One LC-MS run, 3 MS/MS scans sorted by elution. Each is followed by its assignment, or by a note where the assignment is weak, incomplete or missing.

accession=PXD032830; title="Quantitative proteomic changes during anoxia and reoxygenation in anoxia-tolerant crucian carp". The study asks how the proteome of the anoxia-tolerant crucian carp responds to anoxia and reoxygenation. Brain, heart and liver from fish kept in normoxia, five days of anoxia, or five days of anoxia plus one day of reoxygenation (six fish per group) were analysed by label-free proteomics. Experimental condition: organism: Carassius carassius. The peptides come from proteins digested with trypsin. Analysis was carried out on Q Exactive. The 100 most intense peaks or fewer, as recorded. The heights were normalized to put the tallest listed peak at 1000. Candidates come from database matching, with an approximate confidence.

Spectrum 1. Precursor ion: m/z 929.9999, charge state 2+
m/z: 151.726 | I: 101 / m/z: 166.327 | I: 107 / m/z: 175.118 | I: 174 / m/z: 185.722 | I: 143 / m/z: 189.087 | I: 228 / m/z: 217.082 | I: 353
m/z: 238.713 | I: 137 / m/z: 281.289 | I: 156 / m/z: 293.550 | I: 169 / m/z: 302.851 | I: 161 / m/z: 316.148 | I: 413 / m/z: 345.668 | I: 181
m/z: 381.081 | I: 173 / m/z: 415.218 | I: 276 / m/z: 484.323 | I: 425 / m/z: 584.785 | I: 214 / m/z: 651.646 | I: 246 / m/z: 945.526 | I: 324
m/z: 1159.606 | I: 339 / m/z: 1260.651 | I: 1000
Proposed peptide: SEVVLATSQQSSSAPVLR, probability 90%
Share of listed intensity explained: 60%
Backbone bonds with an ion: 7 of 17
Precursor neutral mass: 1857.985 Da
Assigned peaks: [(175.118, "y1 +R"), (484.323, "y4 +PVL"), (1159.606, "y11"), (1260.651, "y12 +T"), (217.082, "b2 +SE"), (316.148, "b3 +V"), (415.218, "b4 +V"), (189.087, "a2")]

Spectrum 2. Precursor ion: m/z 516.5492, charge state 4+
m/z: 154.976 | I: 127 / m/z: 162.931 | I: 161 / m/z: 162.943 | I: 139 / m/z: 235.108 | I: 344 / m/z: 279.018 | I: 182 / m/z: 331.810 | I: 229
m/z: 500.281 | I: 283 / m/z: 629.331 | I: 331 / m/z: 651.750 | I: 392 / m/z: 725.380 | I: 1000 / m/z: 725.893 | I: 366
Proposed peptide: TRLEELHRLWDLLLQK, probability 60%; else another sequence or form, probability 40%
Precursor neutral mass: 2062.168 Da
Assigned peaks: [(500.281, "b4"), (629.331, "b5 +E"), (725.380, "b11++")]

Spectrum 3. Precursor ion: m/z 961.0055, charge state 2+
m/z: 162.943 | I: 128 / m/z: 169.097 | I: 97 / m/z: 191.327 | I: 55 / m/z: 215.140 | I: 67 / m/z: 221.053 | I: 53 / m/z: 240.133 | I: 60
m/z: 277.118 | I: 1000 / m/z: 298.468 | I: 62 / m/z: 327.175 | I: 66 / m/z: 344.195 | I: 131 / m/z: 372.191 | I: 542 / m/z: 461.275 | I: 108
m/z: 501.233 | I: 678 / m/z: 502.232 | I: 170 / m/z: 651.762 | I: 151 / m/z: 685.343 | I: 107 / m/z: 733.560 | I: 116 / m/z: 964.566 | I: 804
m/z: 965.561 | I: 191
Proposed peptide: [Gln->pyro-Glu]-QIFELVDEPGHVLVQSK, probability 90%
Share of listed intensity explained: 79%
Backbone bonds with an ion: 4 of 16
Precursor neutral mass: 1919.996 Da
Assigned peaks: [(461.275, "y4"), (964.566, "y9"), (372.191, "b3 +[Gln->pyro-Glu]-QIF"), (501.233, "b4 +E"), (344.195, "a3"), (277.118, "internal-FE"), (502.232, "b4 M+1"), (965.561, "y9 M+1")]